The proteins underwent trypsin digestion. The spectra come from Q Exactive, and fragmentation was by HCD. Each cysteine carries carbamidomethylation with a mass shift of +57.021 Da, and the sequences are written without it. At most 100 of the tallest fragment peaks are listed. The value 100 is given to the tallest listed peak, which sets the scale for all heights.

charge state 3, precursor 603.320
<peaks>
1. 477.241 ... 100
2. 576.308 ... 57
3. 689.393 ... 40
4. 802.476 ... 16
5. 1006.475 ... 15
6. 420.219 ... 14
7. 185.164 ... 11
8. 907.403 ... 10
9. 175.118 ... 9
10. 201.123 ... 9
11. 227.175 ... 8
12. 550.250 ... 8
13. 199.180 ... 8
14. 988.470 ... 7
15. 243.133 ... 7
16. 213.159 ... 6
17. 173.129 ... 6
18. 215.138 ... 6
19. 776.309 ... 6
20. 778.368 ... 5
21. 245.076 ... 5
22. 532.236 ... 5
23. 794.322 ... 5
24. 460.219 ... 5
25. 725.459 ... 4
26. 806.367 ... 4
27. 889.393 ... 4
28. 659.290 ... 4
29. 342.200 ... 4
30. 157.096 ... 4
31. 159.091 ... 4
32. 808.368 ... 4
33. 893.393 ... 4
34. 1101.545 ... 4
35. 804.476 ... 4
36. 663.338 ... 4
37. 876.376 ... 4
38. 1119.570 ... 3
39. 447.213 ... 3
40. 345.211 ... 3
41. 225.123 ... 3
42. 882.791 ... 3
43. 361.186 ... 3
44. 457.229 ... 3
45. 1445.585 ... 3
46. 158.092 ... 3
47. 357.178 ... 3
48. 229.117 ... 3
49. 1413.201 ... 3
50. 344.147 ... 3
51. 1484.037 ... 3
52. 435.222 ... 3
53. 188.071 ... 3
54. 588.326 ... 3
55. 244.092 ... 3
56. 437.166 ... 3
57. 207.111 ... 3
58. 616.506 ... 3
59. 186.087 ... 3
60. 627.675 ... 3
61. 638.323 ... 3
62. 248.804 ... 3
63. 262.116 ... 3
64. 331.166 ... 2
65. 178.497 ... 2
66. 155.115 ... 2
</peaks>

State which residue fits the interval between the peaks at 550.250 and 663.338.
gap=113.088; residue=leucine or isoleucine (L/I); residue mass=113.084

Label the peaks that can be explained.
175.118	y1 +R
420.219	y4 +GST
477.241	y5 +G
576.308	y6 +V
689.393	y7 +L
802.476	y8 +I
201.123	b2 +LS
435.222	b4 +FS
550.250	b5 +D
663.338	b6 +I
778.368	b7 +D
907.403	b8 +E
1006.475	b9 +V
158.092	y1-NH3
460.219	y5-NH3
532.236	b5-H2O
889.393	b8-H2O
1101.545	b10-H2O
173.129	a2
157.096	int. VG
185.164	int. VI-CO
199.180	int. IL-CO
213.159	int. VI
227.175	int. IL
229.117	int. DI
245.076	int. DE
342.200	int. EVI
344.147	int. DID
437.166	int. SFSD
457.229	int. IDEV

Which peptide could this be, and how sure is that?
{"LSFSDIDEVILVGGSTR": "99%"}